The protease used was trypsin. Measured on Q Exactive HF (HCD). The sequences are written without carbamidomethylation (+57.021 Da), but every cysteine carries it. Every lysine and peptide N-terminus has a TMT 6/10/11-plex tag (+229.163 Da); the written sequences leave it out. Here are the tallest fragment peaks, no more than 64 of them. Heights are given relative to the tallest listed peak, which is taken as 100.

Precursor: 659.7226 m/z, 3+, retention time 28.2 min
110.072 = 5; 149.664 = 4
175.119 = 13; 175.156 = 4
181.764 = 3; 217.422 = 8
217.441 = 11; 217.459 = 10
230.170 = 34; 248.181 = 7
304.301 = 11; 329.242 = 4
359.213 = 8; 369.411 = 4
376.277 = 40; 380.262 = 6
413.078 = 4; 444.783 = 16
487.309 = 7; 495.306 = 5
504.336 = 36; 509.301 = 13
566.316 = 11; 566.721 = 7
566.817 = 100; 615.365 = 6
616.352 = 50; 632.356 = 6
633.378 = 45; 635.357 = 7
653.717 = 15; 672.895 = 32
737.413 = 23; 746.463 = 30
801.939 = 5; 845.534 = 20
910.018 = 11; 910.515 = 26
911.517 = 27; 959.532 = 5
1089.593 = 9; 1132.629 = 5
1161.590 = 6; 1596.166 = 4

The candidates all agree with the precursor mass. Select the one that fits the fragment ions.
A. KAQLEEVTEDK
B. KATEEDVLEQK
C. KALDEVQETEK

It is B, KATEEDVLEQK. Match counts for b and y ions: 1 for A, 14 for B and 1 for C.

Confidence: 99%
What each peak is:
y1	376.277
y2	504.336
y3	633.378
y4	746.463
y5	845.534
y7	1089.593
b3 2+	380.262
b4 2+	444.783
b5 2+	509.301
b6	1132.629
b6 2+	566.817
b7 2+	616.352
b8 2+	672.895
b9 2+	737.413
y2-NH3	487.309
y3-H2O	615.365
p-H2O 3+	653.717
cleaved tag	230.170